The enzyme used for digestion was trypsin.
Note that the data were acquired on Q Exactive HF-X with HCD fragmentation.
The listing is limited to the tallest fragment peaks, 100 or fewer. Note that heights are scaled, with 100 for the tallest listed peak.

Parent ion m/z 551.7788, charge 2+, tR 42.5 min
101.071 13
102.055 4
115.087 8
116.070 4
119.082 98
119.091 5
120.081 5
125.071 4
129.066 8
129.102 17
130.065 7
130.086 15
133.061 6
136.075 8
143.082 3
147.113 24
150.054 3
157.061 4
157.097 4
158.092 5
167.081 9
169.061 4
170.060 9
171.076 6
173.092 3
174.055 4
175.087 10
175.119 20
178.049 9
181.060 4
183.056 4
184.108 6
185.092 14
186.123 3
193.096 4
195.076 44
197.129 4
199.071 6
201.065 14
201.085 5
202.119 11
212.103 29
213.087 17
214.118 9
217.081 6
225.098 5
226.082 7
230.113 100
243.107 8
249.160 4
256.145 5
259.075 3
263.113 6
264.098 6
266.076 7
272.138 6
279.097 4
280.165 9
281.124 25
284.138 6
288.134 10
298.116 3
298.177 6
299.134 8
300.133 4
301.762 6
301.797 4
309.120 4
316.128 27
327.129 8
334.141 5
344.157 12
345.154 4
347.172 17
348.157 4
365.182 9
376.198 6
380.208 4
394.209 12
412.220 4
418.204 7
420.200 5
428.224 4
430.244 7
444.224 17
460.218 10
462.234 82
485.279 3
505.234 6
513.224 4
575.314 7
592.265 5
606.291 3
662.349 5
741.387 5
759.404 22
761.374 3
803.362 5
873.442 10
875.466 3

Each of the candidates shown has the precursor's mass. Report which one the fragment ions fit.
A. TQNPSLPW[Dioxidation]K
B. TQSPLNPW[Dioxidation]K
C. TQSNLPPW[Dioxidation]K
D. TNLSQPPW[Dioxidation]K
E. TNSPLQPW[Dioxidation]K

Option A, TQNPSLPW[Dioxidation]K. Counting the matched b and y ions gives 10 for A, 5 for B, 5 for C, 3 for D and 3 for E.

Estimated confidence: 90%
Matched peaks: imm. Q (101.071), y1-18 (129.102), y1-17 (130.086), y1 (147.113), a2 (202.119), b2-18 (212.103), b2-17 (213.087), b2 (230.113), PSL-18 internal (280.165), NPS-18 internal (281.124), PSL internal (298.177), NPS internal (299.134), b3-17 (327.129), b3 (344.157), y2-18 (347.172), y2-17 (348.157), y2 (365.182), y6(2+) (380.208), NPSL internal (412.220), y7-18(2+) (428.224), y3-18 (444.224), y3 (462.234), y4 (575.314), y5 (662.349), y6-18 (741.387), y6 (759.404), y7 (873.442)